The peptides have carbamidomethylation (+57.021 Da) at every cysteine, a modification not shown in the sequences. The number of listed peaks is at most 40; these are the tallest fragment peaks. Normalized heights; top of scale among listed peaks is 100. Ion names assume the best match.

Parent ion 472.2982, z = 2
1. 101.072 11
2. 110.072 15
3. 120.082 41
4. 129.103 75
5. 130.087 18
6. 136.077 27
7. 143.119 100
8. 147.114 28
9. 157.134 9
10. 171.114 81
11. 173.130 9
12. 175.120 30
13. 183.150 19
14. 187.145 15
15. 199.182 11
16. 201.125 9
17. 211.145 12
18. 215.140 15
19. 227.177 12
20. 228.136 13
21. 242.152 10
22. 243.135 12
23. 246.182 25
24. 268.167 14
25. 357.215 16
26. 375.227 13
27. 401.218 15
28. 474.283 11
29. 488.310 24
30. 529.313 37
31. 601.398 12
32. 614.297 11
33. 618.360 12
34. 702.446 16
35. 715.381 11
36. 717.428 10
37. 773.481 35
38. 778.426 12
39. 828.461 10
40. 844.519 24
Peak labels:
- y1, 147.114
- y2, 246.182
- y3, 375.227
- y4, 488.310
- y5, 601.398
- y6, 702.446
- y7, 773.481
- y8, 844.519
- b2, 171.114
- b3, 242.152
- y1-H2O, 129.103
- y1-NH3, 130.087
- y3-H2O, 357.215
- a2, 143.119
- internal-TI-CO, 187.145
- internal-IL-CO, 199.182
- internal-TI, 215.140
- internal-IL, 227.177
- internal-LE, 243.135
Possible identities:
- VAATILEVK - 0.99
Molecular formula: C43H78N10O13
Theoretical neutral mass: 942.5750 Da
Error: +7.3 ppm
Matched intensity: 62%
Backbone bonds with an ion: 8 of 8
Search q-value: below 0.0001
Source protein: Eukaryotic translation initiation factor 5B (FUN12, Q5A782)
Observed mass: 942.582 Da
Residues whose order the peaks leave open: none

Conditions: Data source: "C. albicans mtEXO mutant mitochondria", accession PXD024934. Sample species: Candida albicans. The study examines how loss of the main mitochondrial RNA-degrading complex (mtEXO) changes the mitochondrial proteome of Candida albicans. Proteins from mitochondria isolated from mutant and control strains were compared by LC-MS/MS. Conditions of this sample: material: isolated mitochondria; extract: FASP trypsin digest. The protease here was trypsin. Instrument: LTQ Orbitrap Elite (fragmentation by HCD).